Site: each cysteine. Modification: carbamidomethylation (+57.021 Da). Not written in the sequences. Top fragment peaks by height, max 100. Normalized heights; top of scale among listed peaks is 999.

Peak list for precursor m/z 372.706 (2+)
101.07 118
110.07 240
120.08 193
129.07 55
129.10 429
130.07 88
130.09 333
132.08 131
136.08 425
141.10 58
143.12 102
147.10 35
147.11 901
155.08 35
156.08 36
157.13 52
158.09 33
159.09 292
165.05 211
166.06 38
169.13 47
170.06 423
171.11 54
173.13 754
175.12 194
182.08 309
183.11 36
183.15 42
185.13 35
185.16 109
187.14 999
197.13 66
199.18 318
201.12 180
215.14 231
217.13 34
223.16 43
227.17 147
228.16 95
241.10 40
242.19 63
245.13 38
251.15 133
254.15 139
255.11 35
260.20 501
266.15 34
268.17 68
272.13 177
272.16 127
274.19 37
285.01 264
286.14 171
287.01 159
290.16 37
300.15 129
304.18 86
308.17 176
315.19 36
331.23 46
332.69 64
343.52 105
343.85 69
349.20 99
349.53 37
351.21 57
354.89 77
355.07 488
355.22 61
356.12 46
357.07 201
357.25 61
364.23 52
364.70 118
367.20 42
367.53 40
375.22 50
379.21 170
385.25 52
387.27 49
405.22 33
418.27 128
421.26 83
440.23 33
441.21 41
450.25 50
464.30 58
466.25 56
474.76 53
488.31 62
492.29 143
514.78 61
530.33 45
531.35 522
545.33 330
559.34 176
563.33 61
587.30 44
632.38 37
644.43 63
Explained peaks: -
Sequence: unidentified

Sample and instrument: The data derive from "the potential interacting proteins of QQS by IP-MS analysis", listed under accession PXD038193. Sample: Arabidopsis thaliana. Sample conditions: material: anthers; time: flower stage 12-15; genotype: QQS overexpression (35S:QQS-GFP); extract: anti-GFP immunoprecipitation. Proteolysis: trypsin. Spectra from LTQ, fragmentation method HCD.